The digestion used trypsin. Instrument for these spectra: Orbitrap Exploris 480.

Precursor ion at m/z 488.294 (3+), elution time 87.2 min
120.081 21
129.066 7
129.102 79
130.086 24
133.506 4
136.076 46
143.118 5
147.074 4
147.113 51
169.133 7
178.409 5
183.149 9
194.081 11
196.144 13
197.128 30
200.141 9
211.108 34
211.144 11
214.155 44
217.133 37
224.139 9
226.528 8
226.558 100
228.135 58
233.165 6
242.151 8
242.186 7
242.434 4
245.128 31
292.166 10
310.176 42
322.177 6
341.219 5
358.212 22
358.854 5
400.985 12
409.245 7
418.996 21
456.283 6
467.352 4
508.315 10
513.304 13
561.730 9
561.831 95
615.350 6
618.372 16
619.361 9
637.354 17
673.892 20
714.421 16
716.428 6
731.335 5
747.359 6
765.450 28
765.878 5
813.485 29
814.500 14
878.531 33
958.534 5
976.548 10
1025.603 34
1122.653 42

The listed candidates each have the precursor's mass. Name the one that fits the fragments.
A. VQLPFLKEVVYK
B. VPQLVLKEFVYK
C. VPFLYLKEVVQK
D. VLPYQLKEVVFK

The answer is A.

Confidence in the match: very strong
Interpreted peaks:
- immonium F, 120.081
- y1-H2O, 129.102
- y1-NH3, 130.086
- immonium Y, 136.076
- y1, 147.113
- LP-CO internal, 183.149
- a2, 200.141
- b2-NH3, 211.108
- LP internal, 211.144
- QL-CO internal, 214.155
- PF-CO internal, 217.133
- b2, 228.135
- QL internal, 242.151
- LK internal, 242.186
- PF internal, 245.128
- y2-H2O, 292.166
- y2, 310.176
- b3, 341.219
- LPF internal, 358.212
- y3, 409.245
- KEVV internal, 456.283
- y4, 508.315
- y8²⁺, 513.304
- y9²⁺, 561.831
- PFLKE internal, 615.350
- y10²⁺, 618.372
- y5, 637.354
- y11-NH3²⁺, 673.892
- PFLKEV internal, 714.421
- y6, 765.450
- y7, 878.531
- y8, 1025.603
- y9, 1122.653